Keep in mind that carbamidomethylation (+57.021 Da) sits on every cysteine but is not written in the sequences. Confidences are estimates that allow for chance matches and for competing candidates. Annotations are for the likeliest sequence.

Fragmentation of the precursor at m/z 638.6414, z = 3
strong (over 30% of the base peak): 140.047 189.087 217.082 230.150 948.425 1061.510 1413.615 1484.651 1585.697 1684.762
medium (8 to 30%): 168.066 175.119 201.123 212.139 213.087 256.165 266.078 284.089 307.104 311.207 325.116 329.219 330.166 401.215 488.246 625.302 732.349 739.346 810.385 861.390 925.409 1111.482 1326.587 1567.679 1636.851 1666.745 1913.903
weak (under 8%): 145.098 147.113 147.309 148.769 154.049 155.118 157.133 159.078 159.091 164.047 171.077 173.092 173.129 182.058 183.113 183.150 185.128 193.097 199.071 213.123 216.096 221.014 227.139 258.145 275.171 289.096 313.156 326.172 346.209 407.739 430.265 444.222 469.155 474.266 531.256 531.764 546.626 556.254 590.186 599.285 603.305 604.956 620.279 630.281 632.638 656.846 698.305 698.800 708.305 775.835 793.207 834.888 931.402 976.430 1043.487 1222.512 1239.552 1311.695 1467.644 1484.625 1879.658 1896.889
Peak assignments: 145.098 (internal-TA-CO); 159.078 (internal-AS); 159.091 (imm. W); 173.092 (internal-TA); 173.129 (internal-VT-CO); 175.119 (y1); 183.113 (internal-VT-H2O); 201.123 (internal-VT); 212.139 (b2-H2O); 213.123 (b2-NH3); 216.096 (internal-SQ); 230.150 (b2); 311.207 (b3-H2O); 313.156 (y5 2+); 329.219 (b3); 401.215 (y3); 430.265 (b4); 488.246 (y4); 556.254 (y9 2+); 604.956 (y16 3+); 620.279 (y10 2+); 625.302 (y5); 632.638 (precursor-H2O 3+); 698.305 (y12-H2O 2+); 698.800 (y12-NH3 2+); 739.346 (y6); 810.385 (y7); 861.390 (b16-H2O 2+); 925.409 (y8); 1111.482 (y9); 1222.512 (y10-NH3); 1239.552 (y10); 1326.587 (y11); 1413.615 (y12); 1484.651 (y13); 1567.679 (y14-H2O); 1585.697 (y14); 1666.745 (y15-H2O); 1684.762 (y15); 1913.903 (precursor)
Putative peptide: TKVTASSQWDANHSPER
Posterior probability: 0.99
Lower-ranked matches: none
Mods: none
Chemical formula: C80H124N26O29
Mass error: -0.2 ppm
Intensity explained: 57%
Cleavages seen: 15 of 16
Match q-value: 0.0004
Order taken from the database: P15-E16

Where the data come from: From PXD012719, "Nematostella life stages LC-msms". The sample was sourced from Nematostella vectensis. Digestion was done with trypsin. Note that the instrument was Q Exactive. These are deconvoluted peaks, so an ion of higher charge, the precursor included, can appear at its 1+ m/z.